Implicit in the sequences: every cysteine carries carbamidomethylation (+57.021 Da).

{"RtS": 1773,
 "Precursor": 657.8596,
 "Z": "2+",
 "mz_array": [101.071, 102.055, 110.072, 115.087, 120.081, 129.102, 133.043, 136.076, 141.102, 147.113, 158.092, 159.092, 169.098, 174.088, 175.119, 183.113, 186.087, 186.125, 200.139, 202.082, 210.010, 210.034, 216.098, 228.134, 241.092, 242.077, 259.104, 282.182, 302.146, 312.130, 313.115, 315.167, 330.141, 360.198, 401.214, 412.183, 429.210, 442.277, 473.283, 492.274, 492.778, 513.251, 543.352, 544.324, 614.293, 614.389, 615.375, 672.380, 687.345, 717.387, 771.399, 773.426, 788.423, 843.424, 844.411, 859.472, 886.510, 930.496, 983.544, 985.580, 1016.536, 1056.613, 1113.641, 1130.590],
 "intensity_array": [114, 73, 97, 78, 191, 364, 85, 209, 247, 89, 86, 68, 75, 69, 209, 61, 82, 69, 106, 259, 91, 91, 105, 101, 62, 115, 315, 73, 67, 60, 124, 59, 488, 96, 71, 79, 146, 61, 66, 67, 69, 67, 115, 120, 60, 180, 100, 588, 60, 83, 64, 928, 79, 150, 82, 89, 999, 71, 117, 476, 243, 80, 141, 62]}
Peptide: NSGAVLTGAALGGAR (99%)
PTMs: none
Molecular formula: C54H95N19O19
Theoretical neutral mass: 1313.7052 Da
Precursor mass error: -0.4 ppm
Bond coverage: 10 of 14
Precursor neutral mass: 1313.705 Da
Order not fixed by the main ion series: N1-S2, G8-A9, G12-A14
Peak identities: {"y10": 886.510, "y9": 773.426, "y8": 672.380, "b4": 330.141, "y11": 985.580, "b3": 259.104, "b2": 202.082, "y1": 175.119, "b5": 429.210, "y13": 1113.641, "b4-NH3": 313.115, "y6": 544.324, "b3-NH3": 242.077, "int SGA": 216.098, "int GAV": 228.134, "y4": 360.198, "y1-NH3": 158.092, "int GGA": 186.087, "y12": 1056.613, "b5-NH3": 412.183, "a5": 401.214, "a2": 174.088, "a4": 302.146, "y5": 473.283, "b9": 771.399, "b3-H2O": 241.092, "b4-H2O": 312.130, "int SGAV": 315.167}

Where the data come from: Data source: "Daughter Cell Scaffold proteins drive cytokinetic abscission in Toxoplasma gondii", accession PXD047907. Sample from Toxoplasma gondii GT1. Experimental condition: material: tachyzoites. The digest was prepared with trypsin. Tandem mass spectra were obtained on Q Exactive.